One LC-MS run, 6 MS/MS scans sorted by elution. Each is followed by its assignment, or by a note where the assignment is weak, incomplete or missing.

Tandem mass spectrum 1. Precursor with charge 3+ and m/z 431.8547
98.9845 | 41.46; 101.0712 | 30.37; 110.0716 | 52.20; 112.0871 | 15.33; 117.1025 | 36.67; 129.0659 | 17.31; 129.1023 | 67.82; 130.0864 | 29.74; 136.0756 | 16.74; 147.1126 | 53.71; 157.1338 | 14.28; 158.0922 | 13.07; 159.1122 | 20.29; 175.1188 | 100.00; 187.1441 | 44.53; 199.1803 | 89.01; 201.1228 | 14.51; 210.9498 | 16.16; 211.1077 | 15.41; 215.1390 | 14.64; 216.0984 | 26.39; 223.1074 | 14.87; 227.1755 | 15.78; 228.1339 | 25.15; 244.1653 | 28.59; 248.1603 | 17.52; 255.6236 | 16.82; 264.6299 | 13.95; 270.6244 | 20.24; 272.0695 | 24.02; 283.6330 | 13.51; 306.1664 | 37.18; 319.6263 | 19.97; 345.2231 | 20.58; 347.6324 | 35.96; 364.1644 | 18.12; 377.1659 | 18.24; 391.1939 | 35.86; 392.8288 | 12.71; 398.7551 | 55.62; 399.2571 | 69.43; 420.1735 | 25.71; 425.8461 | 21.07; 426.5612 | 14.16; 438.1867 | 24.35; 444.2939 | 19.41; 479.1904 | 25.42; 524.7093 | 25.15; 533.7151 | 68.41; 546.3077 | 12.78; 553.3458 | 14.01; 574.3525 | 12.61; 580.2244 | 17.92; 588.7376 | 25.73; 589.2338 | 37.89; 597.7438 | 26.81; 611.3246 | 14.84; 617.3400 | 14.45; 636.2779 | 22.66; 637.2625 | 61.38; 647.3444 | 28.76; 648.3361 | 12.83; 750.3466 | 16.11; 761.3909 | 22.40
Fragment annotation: 175.12 = y1+, 391.19 = y3+, 264.63 = y4++, 533.72 = y10++, 597.74 = y11++, 228.13 = b2+, 158.09 = y1-NH3+, 255.62 = y4-H2O++, 524.71 = y10-H2O++, 588.74 = y11-H2O++, 589.23 = y11-NH3++, 211.11 = b2-NH3+, 101.07 = immonium Q, 110.07 = immonium H, 112.09 = immonium R-NH3
Call: VQSGLDAGHSER with a calcium ion in place of two protons (+37.947 Da); the site is not settled
Chance of being right: 0.40

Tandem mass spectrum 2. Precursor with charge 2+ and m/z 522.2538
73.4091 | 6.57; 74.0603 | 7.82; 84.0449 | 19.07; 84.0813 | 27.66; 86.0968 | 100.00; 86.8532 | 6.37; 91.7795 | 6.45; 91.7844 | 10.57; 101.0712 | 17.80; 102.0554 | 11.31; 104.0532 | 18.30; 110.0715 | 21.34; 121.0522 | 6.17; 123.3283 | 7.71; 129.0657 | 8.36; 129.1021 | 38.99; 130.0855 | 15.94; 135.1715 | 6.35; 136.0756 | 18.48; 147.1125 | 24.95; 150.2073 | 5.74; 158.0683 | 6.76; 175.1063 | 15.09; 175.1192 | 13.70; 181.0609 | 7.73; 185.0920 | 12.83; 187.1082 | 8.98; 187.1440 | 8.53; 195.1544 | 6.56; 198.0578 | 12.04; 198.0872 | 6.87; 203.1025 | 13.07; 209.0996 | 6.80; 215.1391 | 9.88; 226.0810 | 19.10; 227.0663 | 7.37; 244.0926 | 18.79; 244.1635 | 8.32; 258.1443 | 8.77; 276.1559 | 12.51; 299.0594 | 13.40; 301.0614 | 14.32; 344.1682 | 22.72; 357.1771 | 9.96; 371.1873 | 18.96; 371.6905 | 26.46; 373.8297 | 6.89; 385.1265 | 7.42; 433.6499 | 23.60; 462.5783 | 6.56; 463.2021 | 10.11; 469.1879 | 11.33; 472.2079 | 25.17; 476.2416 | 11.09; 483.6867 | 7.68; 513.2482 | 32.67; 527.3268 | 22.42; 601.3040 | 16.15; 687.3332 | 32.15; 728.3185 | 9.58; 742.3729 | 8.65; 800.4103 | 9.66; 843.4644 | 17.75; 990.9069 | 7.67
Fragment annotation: 147.11 = y1+, 276.16 = y2+, 476.24 = y4+, 687.33 = y6+, 344.17 = y6++, 800.41 = y7+, 244.09 = b2+, 357.18 = b3+, 129.10 = y1-H2O+, 130.09 = y1-NH3+, 258.14 = y2-H2O+, 226.08 = b2-H2O+, 227.07 = b2-NH3+, 101.07 = a1+, 513.25 = prec-H2O++, 84.04 = immonium E-H2O, 84.08 = immonium K-NH3, 86.10 = immonium L/I, 102.06 = immonium E
Call: QDLPNAEEK
Chance of being right: 0.98
Share of listed intensity explained: 46% | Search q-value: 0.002

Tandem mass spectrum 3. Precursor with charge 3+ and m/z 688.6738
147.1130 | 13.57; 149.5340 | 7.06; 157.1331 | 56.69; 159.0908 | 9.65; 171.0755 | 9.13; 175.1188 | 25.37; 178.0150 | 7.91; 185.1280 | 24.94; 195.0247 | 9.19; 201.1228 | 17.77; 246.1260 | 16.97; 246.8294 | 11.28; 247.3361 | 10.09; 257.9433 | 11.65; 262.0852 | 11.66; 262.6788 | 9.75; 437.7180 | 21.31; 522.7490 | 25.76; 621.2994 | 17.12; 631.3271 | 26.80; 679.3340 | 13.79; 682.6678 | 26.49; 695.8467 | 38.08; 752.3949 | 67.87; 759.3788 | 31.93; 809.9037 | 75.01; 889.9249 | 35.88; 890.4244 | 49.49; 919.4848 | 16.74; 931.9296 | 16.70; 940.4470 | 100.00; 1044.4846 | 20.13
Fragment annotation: 175.12 = y1+, 631.33 = y11++, 695.85 = y12++, 752.39 = y13++, 809.90 = y14++, 889.92 = y15++, 940.45 = y16++, 185.13 = b2+, 522.75 = y9-NH3++, 931.93 = y16-NH3++, 157.13 = a2+, 682.67 = prec-H2O+++, 201.12 = int. SL, 262.09 = int. TC(cam), 890.42 = y15++ M+1
Call: ALTC(cam)DLESLRGTNESLER
Chance of being right: 0.90
Share of listed intensity explained: 72% | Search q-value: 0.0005

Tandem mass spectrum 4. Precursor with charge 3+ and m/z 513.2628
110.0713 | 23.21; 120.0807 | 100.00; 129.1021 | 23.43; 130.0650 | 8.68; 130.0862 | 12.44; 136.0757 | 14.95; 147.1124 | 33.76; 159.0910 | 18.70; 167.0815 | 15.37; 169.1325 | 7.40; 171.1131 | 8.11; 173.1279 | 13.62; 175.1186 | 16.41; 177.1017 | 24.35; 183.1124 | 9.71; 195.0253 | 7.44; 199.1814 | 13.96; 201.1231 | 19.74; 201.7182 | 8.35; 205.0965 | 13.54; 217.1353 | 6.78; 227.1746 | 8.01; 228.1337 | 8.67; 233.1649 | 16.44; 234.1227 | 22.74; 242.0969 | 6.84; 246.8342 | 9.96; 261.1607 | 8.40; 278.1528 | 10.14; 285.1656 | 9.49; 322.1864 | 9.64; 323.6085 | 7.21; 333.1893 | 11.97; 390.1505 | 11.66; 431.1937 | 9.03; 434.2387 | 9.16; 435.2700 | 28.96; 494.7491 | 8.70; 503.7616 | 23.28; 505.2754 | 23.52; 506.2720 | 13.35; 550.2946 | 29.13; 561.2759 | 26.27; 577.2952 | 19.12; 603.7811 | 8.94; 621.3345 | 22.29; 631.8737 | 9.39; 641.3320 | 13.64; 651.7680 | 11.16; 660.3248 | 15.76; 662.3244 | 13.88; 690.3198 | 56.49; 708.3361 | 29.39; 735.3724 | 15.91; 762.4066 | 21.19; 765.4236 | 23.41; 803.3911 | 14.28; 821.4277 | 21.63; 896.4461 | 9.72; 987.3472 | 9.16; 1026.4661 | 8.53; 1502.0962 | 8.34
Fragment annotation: 175.12 = y1+, 322.19 = y2+, 435.27 = y3+, 550.29 = y4+, 621.33 = y5+, 735.37 = y6+, 285.17 = b2+, 561.28 = b4+, 690.32 = b5+, 494.75 = b8++, 662.32 = a5+, 120.08 = immonium F
Call: (cam)-ARFEELNADLFR
Chance of being right: 0.70

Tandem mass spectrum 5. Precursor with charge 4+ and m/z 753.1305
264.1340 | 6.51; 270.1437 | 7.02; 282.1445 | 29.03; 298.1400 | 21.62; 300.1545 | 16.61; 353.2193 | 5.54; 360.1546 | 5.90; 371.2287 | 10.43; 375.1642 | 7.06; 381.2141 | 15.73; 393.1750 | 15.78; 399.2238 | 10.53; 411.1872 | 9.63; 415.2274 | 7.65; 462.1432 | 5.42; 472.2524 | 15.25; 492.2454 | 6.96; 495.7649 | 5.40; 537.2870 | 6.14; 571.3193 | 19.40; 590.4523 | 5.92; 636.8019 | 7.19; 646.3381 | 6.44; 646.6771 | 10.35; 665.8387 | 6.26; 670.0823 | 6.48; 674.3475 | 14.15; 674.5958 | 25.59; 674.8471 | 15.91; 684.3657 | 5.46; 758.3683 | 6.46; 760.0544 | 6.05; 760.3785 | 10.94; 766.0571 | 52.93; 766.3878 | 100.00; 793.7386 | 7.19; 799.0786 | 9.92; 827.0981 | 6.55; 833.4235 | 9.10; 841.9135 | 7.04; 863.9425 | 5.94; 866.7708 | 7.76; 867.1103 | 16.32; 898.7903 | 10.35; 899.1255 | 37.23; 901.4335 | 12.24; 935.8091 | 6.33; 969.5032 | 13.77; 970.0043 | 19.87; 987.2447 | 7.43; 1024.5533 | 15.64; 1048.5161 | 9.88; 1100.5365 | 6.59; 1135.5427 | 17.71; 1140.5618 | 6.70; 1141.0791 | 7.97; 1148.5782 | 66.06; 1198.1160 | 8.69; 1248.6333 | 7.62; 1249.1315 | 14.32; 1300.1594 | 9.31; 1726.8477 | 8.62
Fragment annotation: 415.23 = y4+, 472.25 = y5+, 571.32 = y6+, 901.43 = y9+, 1048.52 = y10+, 1135.54 = y11+, 636.80 = y12++, 646.34 = y19+++, 1148.58 = y22++, 766.06 = y22+++, 1198.12 = y23++, 799.08 = y23+++, 1248.63 = y24++, 898.79 = y26+++, 674.35 = y26++++, 298.14 = b3-H2O+, 282.14 = int. PTT-H2O, 300.15 = int. PTT, 360.15 = int. PFD, 399.22 = int. PTTV, 646.68 = y19+++ M+1, 674.60 = y26++++ M+1, 674.85 = y26++++ M+2, 766.39 = y22+++ M+1, 1249.13 = y24++ M+1
Call: VSEPTTVPFDVRPGGVVHSFSQDVGPGNK
Chance of being right: 0.90
Share of listed intensity explained: 60% | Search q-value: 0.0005

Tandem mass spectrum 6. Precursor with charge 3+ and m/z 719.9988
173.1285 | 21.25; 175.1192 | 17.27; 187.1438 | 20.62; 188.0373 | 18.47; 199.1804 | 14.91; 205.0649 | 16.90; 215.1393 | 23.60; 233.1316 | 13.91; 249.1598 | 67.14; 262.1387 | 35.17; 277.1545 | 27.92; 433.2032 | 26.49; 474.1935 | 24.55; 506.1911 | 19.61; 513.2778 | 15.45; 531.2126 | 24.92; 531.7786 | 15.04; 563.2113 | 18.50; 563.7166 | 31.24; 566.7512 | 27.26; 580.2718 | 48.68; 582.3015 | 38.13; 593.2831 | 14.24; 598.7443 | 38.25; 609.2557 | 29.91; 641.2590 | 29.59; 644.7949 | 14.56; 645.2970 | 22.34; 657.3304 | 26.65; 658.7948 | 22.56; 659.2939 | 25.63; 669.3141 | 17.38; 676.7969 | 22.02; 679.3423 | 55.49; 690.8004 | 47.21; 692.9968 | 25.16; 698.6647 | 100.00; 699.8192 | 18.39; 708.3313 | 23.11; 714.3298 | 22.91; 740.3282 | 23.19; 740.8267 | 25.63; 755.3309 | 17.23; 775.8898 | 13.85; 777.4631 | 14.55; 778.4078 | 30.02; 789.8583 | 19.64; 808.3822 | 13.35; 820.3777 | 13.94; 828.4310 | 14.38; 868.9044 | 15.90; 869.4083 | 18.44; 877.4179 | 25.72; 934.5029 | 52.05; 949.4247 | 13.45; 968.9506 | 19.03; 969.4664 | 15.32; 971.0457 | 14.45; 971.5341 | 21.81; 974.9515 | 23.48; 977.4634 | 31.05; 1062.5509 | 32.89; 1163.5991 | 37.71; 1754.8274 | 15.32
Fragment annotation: 262.14 = y2+, 433.20 = y4+, 580.27 = y5+, 679.34 = y6+, 778.41 = y7+, 934.50 = y9+, 820.38 = y15++, 877.42 = y16++, 977.46 = y18++, 205.06 = b2+, 755.33 = y14-NH3++, 868.90 = y16-NH3++, 968.95 = y18-NH3++, 698.66 = prec-CH4SO+++, 714.33 = prec-NH3+++, 869.41 = y16-NH3++ M+1
Call: GM(ox)SLNLEPDNVGVVVFGNDK with a calcium ion in place of two protons (+37.947 Da) (unlocalised)
Chance of being right: 0.40

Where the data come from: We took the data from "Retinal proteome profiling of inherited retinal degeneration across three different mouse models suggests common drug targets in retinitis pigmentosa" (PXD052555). The sample was taken from Mus musculus. The digestion used trypsin. Spectra from Q Exactive, fragmentation method HCD.